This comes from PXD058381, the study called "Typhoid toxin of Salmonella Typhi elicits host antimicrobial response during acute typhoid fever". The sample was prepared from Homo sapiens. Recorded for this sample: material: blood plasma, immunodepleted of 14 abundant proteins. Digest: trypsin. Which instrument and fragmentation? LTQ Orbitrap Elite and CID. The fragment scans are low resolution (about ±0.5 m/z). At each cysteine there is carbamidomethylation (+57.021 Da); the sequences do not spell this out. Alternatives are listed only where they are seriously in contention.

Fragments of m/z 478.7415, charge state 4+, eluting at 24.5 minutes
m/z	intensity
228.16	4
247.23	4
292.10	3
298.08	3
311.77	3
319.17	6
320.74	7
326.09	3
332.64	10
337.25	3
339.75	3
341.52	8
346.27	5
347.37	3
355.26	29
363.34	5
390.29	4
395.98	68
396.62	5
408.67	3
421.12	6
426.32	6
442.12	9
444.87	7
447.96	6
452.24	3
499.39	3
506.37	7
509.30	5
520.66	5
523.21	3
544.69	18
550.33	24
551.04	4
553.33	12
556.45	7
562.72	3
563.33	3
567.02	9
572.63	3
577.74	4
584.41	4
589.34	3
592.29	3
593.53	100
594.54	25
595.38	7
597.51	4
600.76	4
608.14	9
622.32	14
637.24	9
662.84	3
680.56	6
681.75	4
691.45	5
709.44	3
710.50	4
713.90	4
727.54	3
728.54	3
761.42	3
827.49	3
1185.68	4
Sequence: KVPLDSSPATCHNNIMK (prob. 99%)
Modified residues: only the fixed ones
Chemical formula: C80H134N24O26S2
Precursor mass error: +1.4 ppm
Intensity explained: 51%
Bonds covered: 7 of 16
Neutral mass: 1910.937 Da
Stretches of unproven order: K1-V2, P3-D5, T10-N14, I15-K17
Annotation:
y10 2+	593.53
y10 3+	395.98
b7-H2O 2+	355.26
y9 2+	544.69
b6-H2O	622.32
b5	553.33
y11 2+	637.24
y12 2+	680.56
y8 2+	509.30
b2	228.16
y10	1185.68
b7-H2O	709.44
b7	727.54
b14 2+	761.42